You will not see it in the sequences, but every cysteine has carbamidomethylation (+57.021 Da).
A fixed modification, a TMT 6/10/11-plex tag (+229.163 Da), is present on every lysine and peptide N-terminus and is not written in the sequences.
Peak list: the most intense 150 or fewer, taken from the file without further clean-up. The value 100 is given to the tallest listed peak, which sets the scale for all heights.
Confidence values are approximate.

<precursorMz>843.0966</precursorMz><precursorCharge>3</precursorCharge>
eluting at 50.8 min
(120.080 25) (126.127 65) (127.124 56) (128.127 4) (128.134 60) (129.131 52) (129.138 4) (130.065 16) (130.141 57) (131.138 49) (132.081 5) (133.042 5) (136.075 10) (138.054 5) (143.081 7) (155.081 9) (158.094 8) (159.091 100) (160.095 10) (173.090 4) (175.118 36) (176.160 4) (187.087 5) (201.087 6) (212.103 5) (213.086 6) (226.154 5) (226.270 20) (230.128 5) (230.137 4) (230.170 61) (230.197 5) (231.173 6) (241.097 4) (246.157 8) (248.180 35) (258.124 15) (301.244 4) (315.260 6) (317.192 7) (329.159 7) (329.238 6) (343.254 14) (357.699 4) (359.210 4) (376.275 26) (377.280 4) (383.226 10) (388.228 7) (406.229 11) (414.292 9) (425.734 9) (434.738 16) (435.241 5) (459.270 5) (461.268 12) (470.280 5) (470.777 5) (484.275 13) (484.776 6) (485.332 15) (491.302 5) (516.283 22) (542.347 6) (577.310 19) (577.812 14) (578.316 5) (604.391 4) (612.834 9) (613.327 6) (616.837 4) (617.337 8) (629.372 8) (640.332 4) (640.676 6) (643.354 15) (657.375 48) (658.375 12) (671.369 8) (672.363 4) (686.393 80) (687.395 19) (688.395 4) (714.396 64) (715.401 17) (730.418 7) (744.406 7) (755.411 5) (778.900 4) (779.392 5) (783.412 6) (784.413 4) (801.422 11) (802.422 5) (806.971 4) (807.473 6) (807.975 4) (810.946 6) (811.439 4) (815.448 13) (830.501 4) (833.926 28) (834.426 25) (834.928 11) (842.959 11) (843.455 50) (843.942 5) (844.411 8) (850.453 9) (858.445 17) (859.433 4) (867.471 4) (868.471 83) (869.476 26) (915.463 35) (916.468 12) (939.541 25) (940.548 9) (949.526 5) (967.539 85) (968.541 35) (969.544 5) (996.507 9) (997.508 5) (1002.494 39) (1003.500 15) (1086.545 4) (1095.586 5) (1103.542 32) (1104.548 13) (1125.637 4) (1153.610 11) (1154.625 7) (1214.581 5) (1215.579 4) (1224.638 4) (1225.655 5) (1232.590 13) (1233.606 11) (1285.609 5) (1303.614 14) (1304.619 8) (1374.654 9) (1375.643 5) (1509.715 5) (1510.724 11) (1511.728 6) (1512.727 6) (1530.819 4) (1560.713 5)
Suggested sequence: LAAGDGPGVWAAETSGGN(deam)GLGAAAAR
Probability: 0.99
Competing matches: n/a
PTMs: deamidation on N18
Calculated mass: 2526.2666 Da
Precursor mass error: +0.6 ppm
Share of listed intensity explained: 68%
Bond coverage: 24 of 25
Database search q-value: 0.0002
Observed mass: 2526.268 Da
Order not fixed by the main ion series: P7-G8
Fragment annotation:
175.118,y_1
246.157,y_2
317.192,y_3
388.228,y_4
459.270,y_5
230.137,y_5²⁺
516.283,y_6
629.372,y_7
686.393,y_8
801.422,y_9
858.445,y_10
915.463,y_11
1002.494,y_12
1103.542,y_13
1232.590,y_14
1303.614,y_15
1374.654,y_16
1560.713,y_17
343.254,b_1
414.292,b_2
485.332,b_3
542.347,b_4
657.375,b_5
714.396,b_6
868.471,b_8
967.539,b_9
1153.610,b_10
1224.638,b_11
158.094,y_1-NH3
1214.581,y_14-H2O
1285.609,y_15-H2O
850.453,b_8-H2O
949.526,b_9-H2O
315.260,a_1
939.541,a_9
143.081,internal-AA
155.081,internal-GP
173.090,internal-AE-CO
201.087,internal-AE
212.103,internal-GPG
230.128,internal-WA-CO
258.124,internal-WA
329.159,internal-WAA
159.091,immonium W
230.170,intact tag
126.127,reporter
127.124,reporter
128.127,reporter
128.134,reporter
129.131,reporter
129.138,reporter
130.141,reporter
131.138,reporter
160.095,immonium W isotope
231.173,intact tag isotope
658.375,b_5 isotope
687.395,y_8 isotope
688.395,y_8 2nd isotope
715.401,b_6 isotope
802.422,y_9 isotope
869.476,b_8 isotope
916.468,y_11 isotope
940.548,a_9 isotope
968.541,b_9 isotope
969.544,b_9 2nd isotope
1003.500,y_12 isotope
1104.548,y_13 isotope
1215.579,y_14-H2O isotope
1304.619,y_15 isotope

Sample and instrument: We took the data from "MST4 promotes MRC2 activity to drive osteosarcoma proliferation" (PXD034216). This sample is of Homo sapiens origin. Sample details: strain: SaOS-2; material: osteosarcoma cells; tmt mix: MST4 overexpression and empty vector control, three replicates each. Protein cleavage by trypsin. Fragmentation by HCD; spectra measured on Orbitrap Fusion.